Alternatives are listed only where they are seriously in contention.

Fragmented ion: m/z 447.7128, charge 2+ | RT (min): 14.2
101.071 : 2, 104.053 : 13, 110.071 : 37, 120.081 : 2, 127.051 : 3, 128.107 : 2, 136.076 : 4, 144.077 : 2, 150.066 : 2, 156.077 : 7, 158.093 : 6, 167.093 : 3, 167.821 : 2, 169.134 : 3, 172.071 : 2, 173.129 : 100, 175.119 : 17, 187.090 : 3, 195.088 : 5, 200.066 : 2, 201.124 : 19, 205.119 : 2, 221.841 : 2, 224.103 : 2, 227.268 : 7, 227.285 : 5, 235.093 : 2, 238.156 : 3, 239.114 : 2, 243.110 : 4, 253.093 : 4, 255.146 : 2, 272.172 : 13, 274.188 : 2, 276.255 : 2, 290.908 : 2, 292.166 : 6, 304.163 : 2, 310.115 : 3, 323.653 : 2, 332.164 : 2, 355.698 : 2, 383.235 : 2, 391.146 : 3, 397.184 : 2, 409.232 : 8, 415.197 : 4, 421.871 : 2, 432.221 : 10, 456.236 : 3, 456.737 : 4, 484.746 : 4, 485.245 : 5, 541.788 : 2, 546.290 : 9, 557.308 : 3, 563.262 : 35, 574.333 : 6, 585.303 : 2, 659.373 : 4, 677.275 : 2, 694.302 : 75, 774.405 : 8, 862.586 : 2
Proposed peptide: SLMMQER
Certainty: confident
Modified residues: none
Chemical formula: C35H63N11O12S2
Calculated mass: 893.4099 Da
Explained intensity: 58%
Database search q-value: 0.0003
Peptide ends: one end was not made by the enzyme
Marked peaks:
| m/z | ion |
|---|---|
| 101.07 | Q immonium |
| 104.05 | M immonium |
| 158.09 | y1-NH3 |
| 173.13 | a2 |
| 175.12 | y1 |
| 201.12 | b2 |
| 304.16 | y2 |
| 332.16 | b3 |
| 391.15 | internal MMQ |
| 415.20 | y3-NH3 |
| 432.22 | y3 |
| 563.26 | y4 |
| 677.28 | y5-NH3 |
| 694.30 | y5 |

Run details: Digestion of the proteins employed trypsin. Fragmented by HCD.